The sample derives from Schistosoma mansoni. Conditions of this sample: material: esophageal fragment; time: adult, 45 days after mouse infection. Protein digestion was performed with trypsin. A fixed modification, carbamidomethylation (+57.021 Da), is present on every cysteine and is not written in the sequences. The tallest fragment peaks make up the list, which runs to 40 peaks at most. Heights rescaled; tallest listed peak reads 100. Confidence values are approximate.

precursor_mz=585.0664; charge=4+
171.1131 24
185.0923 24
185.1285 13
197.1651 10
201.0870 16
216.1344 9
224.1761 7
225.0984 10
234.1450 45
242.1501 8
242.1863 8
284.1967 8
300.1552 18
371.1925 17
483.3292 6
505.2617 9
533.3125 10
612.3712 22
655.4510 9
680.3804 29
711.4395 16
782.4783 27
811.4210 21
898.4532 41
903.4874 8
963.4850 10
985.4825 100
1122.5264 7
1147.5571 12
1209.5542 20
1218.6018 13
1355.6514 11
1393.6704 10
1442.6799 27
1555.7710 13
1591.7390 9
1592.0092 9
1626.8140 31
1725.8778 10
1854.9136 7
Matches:
- KLAVAEVALSHAEDRIEAAESK	99%
Modifications: none | Calculated monoisotopic mass: 2336.2336 Da | Cleavages seen: 13 of 21 | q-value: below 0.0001 | Observed mass: 2336.236 Da | Order taken from the database: K1-L2, A3-V4, E13-D14, R15-E17, A18-E20, S21-K22
Matched peaks:
- y2, 234.1450
- y15, 1626.8140
- y13, 1442.6799
- b8, 782.4783
- int(AV), 171.1131
- b6, 612.3712
- int(VAE), 300.1552
- int(AVAE), 371.1925
- b7, 711.4395
- int(AE), 201.0870
- y14, 1555.7710
- int(LA), 185.1285
- y11, 1218.6018
- y10, 1147.5571
- y12, 1355.6514
- y16, 1725.8778
- y18^2, 963.4850
- int(SH), 225.0984
- y2-18, 216.1344
- y5, 505.2617
- int(LAV), 284.1967
- b2, 242.1863
- y8, 903.4874
- int(AVA), 242.1501
- y17, 1854.9136
- b2-18, 224.1761
- b5, 483.3292